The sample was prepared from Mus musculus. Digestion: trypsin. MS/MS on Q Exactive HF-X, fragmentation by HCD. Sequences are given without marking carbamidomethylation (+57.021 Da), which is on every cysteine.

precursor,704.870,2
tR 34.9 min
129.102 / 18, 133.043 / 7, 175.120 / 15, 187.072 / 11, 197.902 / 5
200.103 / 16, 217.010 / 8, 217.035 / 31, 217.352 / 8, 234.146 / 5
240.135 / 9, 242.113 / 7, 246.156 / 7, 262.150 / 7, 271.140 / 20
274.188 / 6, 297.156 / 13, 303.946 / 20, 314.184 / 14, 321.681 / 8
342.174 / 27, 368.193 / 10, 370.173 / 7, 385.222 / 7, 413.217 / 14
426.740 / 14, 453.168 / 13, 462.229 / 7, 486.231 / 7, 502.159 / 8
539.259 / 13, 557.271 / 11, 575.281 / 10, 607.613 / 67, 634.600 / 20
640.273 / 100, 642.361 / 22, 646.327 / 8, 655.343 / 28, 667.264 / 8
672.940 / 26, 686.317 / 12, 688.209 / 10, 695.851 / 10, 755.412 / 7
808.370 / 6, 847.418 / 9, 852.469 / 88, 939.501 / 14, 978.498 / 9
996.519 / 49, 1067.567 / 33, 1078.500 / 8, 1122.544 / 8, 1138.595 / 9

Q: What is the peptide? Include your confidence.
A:
1. GAAAAAGSPGPGVQAAR (secure)

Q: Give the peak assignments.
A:
m/z 175.12: y1
m/z 200.10: b3
m/z 242.11: int GSP
m/z 246.16: y2
m/z 271.14: b4
m/z 314.18: a5
m/z 342.17: b5
m/z 385.22: a6
m/z 413.22: b6
m/z 426.74: y9++
m/z 539.26: b8-H2O
m/z 557.27: b8
m/z 695.85: prec-H2O++
m/z 755.41: y8
m/z 847.42: b12-H2O
m/z 852.47: y9
m/z 939.50: y10
m/z 978.50: y11-H2O
m/z 996.52: y11
m/z 1067.57: y12
m/z 1138.60: y13

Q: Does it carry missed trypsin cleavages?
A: Count: 0.

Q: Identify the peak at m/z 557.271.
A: m/z 557.271 is due to b8, that is, the first 8 residues (GAAAAAGS), charge 1+.